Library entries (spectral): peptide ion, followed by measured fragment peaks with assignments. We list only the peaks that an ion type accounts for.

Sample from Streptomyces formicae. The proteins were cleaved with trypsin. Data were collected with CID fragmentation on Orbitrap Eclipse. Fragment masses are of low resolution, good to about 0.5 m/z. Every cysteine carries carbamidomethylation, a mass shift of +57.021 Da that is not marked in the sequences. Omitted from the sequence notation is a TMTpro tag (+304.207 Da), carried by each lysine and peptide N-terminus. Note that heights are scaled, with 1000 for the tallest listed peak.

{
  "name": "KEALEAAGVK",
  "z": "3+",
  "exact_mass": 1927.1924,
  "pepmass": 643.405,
  "moz": [451.33,590.48,661.40,625.88,607.41,689.92,739.43,525.81,678.44,749.50,550.33,608.33,878.45,433.73,469.27,991.60,1062.64,369.22],
  "relInt": [1000,930,759,712,657,549,445,359,318,313,239,236,206,176,122,99,92,69],
  "annotation": ["y1","b5²⁺","b7²⁺","b6²⁺","y3","b8²⁺","b9²⁺","b4²⁺","y4","y5","y2","y3 13C","y6","b2²⁺","b3²⁺","y7","y8","b1²⁺"]
}
Estimated confidence: very high

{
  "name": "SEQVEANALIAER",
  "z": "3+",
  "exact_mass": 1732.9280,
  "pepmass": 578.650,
  "moz": [567.24,623.91,680.41,601.40,488.33,375.24,715.98,474.75,649.38,543.73,786.46,374.70,857.53,304.12,672.46,748.44,602.37,780.45,493.80,489.25,986.50,376.08,877.49,650.42,521.25,429.24],
  "relInt": [1000,543,426,420,413,373,247,238,209,184,178,173,118,105,94,93,78,76,71,63,63,58,48,41,39,36],
  "annotation": ["b8²⁺","b9²⁺","b10²⁺","y5","y4","y3","b11²⁺","b6²⁺","b3","y10²⁺","y7","b4²⁺","y8","y2","y6","b4","y5 13C","b12²⁺","y9²⁺","y4 13C","y9","y3 13C","b5","b3 13C","b2","y8²⁺"]
}
Estimated confidence: very high

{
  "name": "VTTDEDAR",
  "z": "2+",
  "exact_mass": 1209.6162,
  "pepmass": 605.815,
  "moz": [965.53,246.08,596.78,588.27,721.46,490.23,966.51,589.24,850.51,807.45,505.41,229.13,361.10,491.10,1036.50,376.25,722.28],
  "relInt": [1000,537,335,306,243,187,93,65,58,56,34,25,25,25,22,19,16],
  "annotation": ["b6","y2","parent-H2O²⁺","b3-H2O","b4","y4","b6 13C","b3-H2O 13C","b5","y7","b2","y2-NH3","y3","y4 13C","b7","a1","b4 13C"]
}
Estimated confidence: very high

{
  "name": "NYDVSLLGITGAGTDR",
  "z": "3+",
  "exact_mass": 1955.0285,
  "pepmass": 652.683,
  "moz": [690.86,576.25,640.38,555.42,583.86,754.91,448.20,710.37,847.43,677.32,498.88,519.22,558.29,783.64,790.30,391.16,865.51,848.32,430.19,669.30,719.30,796.37,960.50,501.25,681.84,520.24],
  "relInt": [1000,704,675,582,559,483,469,440,339,307,282,263,208,158,102,98,86,79,73,72,69,57,55,55,52,48],
  "annotation": ["b10²⁺","y6","b9²⁺","b7²⁺","b8²⁺","b12²⁺","y4","b11-H2O²⁺","y9","y7","b6²⁺","y5","y6-H2O","b13²⁺","y8","y3","b5-H2O","y9 13C","y4-H2O","a3","b11²⁺","b4","y10","y5-H2O","b10-H2O²⁺","y5 13C"]
}
Estimated confidence: very high

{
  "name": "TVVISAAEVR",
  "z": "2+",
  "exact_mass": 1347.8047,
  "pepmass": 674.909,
  "moz": [1075.60,274.16,665.87,943.53,604.36,717.44,1174.67,844.47,1076.52,406.28,946.55,505.29,804.49,944.47,632.35,745.27,857.53,875.39,1175.56,845.41,545.25,1047.56],
  "relInt": [1000,480,464,406,301,272,225,219,197,176,164,157,123,118,116,110,70,59,56,55,51,48],
  "annotation": ["b8","y2","parent-H2O²⁺","y9","b3","b4","b9","y8","b8 13C","b1","b7","b2","b5","y9 13C","y6","y7","b6-H2O","b6","b9 13C","y8 13C","y5","a8"]
}
Estimated confidence: very high

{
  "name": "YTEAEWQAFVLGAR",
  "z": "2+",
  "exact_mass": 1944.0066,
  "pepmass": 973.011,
  "moz": [1477.75,898.48,1047.52,1247.64,698.29,1176.55,468.27,963.96,1376.65,1529.74,1283.57,899.55,1478.64,769.38,1084.58,1212.61,440.30,1770.88,1248.56,1048.50,1642.84,569.36],
  "relInt": [1000,730,553,519,406,346,332,323,298,246,219,205,190,187,180,178,156,120,119,118,111,110],
  "annotation": ["y13","b5","y9","y11","b3","y10","b1","parent-H2O²⁺","y12","b10","b8","b5 13C","y13 13C","b4","b6","b7","a1","b13","y11 13C","y9 13C","b11","b2"]
}
Estimated confidence: very high